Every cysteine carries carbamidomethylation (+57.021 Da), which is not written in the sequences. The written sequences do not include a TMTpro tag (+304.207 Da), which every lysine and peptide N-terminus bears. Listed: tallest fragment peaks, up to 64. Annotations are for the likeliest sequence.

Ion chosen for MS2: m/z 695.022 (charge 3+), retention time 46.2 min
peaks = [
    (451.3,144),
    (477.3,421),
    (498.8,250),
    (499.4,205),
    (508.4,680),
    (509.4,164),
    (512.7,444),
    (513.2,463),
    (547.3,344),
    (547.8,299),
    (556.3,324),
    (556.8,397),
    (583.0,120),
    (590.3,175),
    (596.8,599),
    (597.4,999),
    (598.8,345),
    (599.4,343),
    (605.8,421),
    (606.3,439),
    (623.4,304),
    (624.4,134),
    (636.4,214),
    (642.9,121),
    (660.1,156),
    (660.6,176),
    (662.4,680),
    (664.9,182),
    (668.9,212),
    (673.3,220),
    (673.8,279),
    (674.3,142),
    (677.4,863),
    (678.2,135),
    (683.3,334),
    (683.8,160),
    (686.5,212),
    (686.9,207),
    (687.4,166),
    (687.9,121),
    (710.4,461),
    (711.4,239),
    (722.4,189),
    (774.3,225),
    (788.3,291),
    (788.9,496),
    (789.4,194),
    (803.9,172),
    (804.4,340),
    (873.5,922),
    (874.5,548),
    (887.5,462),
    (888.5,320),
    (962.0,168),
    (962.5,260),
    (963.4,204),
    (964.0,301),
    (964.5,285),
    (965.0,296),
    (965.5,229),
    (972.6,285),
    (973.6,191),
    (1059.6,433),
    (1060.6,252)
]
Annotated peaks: y(1) 451.3, b(2) 477.3, y(2) 508.4, y(2) 13C 509.4, b(6) 2+ 513.2, b(7) 2+ 556.3, y(8) 2+ 598.8, b(8) 2+ 605.8, y(3) 623.4, y(3) 13C 624.4, y(4) 710.4, y(4) 13C 711.4, b(4) 774.3, b(11) 2+ 788.3, y(11) 2+ 803.9, y(5) 873.5, y(5) 13C 874.5, b(5) 887.5, b(5) 13C 888.5, y(6) 972.6, y(6) 13C 973.6, y(7) 1059.6, y(7) 13C 1060.6
Rank 1: GDCHLHSVYSDGK (firm, 99%)
Modified residues: only the fixed ones | Formula: C77[13C]14H141N21[15N]4O28S | Theoretical neutral mass: 2082.0450 Da | Bonds covered: 10 of 12 | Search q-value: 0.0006 | Taxon: Streptomyces formicae | Observed mass: 2082.044 Da

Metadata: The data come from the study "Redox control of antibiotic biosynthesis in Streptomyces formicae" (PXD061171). Sample: Streptomyces formicae. Experimental condition: material: whole-cell biomass; medium: SFM agar; time: 5 days growth. Digestion: trypsin. The measurements used Orbitrap Eclipse as the mass spectrometer and CID for fragmentation. Fragment m/z values are accurate only to about 0.5.